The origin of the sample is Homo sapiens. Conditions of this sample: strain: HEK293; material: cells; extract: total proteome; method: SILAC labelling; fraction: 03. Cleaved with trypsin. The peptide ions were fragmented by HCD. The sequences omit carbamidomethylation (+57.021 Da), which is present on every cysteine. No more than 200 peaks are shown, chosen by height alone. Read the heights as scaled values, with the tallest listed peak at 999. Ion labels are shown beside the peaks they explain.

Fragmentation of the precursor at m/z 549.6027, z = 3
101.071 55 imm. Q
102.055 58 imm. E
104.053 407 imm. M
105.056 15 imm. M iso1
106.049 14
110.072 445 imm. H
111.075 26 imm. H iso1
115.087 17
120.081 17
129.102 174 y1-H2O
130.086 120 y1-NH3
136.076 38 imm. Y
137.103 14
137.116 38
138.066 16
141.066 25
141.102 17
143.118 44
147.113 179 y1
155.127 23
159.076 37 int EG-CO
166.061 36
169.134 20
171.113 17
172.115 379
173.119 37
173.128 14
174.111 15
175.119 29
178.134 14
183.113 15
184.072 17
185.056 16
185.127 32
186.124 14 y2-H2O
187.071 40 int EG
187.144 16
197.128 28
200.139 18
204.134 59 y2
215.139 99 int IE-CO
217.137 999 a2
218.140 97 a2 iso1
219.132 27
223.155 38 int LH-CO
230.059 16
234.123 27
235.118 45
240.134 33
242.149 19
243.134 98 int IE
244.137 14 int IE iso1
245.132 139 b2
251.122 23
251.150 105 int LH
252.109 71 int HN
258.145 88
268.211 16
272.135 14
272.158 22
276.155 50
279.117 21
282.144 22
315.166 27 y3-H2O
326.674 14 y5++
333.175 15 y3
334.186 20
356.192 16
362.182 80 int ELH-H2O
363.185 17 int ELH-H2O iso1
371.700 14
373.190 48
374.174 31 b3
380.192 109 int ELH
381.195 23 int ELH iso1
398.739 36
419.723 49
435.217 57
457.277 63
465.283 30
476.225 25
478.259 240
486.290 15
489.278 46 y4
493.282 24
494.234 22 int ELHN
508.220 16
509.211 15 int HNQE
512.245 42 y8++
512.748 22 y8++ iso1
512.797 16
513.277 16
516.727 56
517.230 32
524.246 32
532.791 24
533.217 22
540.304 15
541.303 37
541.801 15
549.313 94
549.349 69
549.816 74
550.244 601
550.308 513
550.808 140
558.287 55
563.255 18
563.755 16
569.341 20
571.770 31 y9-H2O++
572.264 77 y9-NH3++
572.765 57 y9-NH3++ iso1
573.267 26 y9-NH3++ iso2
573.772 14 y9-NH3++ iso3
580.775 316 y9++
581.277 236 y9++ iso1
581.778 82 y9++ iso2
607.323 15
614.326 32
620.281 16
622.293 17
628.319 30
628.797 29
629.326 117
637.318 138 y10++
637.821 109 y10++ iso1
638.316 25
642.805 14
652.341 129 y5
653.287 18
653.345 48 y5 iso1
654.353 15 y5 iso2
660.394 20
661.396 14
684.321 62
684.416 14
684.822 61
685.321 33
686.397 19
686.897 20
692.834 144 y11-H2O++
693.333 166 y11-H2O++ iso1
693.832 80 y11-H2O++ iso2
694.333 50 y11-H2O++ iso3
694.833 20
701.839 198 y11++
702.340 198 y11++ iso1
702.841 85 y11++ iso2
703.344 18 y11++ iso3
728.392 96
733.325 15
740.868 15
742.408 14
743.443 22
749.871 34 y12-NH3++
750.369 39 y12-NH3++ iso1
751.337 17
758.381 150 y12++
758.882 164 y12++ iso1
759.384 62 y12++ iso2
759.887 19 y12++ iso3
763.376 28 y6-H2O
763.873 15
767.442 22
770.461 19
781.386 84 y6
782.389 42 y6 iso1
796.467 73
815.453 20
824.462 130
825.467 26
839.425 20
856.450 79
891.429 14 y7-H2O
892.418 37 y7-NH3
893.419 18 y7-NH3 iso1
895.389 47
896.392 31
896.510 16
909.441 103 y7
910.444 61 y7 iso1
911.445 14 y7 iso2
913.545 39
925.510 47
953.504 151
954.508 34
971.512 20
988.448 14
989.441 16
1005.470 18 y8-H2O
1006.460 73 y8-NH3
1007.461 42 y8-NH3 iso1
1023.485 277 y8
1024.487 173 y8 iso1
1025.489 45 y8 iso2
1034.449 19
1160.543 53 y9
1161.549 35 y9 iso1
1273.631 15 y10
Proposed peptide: MIELHNQEYREGK
Estimated probability: 0.99
Competing matches: none found
Elemental formula: C70H111N21O23S; Theoretical neutral mass: 1645.7882 Da; Explained intensity: 58%; Bond coverage: 12 of 12; Source protein: Procathepsin L (CTSL, P07711); Location: 58-70; Neutral mass: 1645.786 Da